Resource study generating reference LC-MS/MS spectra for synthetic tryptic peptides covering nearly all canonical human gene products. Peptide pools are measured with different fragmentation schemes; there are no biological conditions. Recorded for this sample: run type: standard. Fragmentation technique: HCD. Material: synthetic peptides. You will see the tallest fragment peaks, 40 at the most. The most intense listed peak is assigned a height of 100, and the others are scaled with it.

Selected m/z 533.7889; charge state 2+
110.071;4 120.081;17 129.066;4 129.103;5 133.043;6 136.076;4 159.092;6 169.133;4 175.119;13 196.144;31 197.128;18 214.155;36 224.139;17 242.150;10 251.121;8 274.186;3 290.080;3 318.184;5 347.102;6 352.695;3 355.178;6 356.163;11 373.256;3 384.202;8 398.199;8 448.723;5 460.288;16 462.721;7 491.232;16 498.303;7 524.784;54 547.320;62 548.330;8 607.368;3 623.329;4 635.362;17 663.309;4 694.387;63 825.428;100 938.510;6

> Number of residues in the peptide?
9 residues long.

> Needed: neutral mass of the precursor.
A neutral mass of 1065.563 Da follows from (m/z − 1.00728) × 2.

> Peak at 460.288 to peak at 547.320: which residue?
Between the peaks lies a gap of 87.032, matching serine (S), for which the residue mass is 87.032.

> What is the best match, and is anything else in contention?
QIMFSSVVR [secure]

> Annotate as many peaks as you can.
y7 = 825.43; y6 = 694.39; y5 = 547.32; parent-H2O++ = 524.78; a2 = 214.16; b2-H2O = 224.14; imm F = 120.08; y4 = 460.29; y1 = 175.12; b3-NH3 = 356.16; b2 = 242.15; y8 = 938.51; b3-H2O = 355.18; y2 = 274.19; y3 = 373.26

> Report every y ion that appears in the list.
y1, y2, y3, y4, y5, y6, y7 and y8.